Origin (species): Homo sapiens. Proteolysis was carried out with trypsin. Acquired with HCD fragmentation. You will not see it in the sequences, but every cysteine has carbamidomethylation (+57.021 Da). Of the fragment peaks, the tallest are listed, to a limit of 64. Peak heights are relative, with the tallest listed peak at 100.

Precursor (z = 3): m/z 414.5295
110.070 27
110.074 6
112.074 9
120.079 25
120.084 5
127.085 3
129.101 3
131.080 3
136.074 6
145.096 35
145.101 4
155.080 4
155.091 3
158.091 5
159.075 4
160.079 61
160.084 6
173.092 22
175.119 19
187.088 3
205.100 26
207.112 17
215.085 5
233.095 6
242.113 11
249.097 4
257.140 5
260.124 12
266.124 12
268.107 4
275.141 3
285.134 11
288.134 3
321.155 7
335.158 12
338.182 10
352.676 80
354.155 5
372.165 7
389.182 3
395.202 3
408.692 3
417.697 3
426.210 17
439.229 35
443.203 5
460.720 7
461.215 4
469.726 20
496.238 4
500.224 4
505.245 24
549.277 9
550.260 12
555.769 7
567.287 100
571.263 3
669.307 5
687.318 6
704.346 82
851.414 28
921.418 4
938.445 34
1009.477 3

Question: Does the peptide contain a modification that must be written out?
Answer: No reportable modification.

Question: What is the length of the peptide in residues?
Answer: 10 amino acid residues.

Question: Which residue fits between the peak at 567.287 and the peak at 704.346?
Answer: Gap of 137.059 observed, consistent with residue mass 137.059 for histidine (H).

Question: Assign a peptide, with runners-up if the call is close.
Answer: MTASFHQTYR (confidence 99%)

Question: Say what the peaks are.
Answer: {"y4": 567.287, "y5": 704.346, "y5++": 352.676, "TA-CO internal": 145.096, "y3": 439.229, "y7": 938.445, "y6": 851.414, "imm H": 110.070, "a2": 205.100, "imm F": 120.079, "y8++": 505.245, "TA internal": 173.092, "y7++": 469.726, "y1": 175.119, "y6++": 426.210, "y4-NH3": 550.260, "TAS internal": 260.124, "HQ internal": 266.124, "FH internal": 285.134, "TAS-H2O internal": 242.113, "y2": 338.182, "y4-H2O": 549.277, "y9++": 555.769, "SFH internal": 372.165, "y7-H2O++": 460.720, "y2-NH3": 321.155, "imm Y": 136.074, "b2": 233.095, "y5-NH3": 687.318, "SFH-H2O internal": 354.155, "b2-H2O": 215.085, "ASFH internal": 443.203, "FH-CO internal": 257.140, "y1-NH3": 158.091, "y7-NH3++": 461.215, "SFHQ internal": 500.224, "AS internal": 159.075, "y8-H2O++": 496.238, "y7-NH3": 921.418, "TA-H2O internal": 155.080, "y4-H2O++": 275.141, "y8": 1009.477, "AS-CO internal": 131.080, "y6-NH3++": 417.697}

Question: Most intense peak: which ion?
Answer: The m/z 567.287 peak is y4, meaning the last 4 residues (QTYR), charge 1+.

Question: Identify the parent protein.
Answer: Perforin-1 (PRF1, P14222), residues 288 to 297.

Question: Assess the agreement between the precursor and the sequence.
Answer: The calculated m/z comes out at 414.5292, for an error of +0.6 ppm.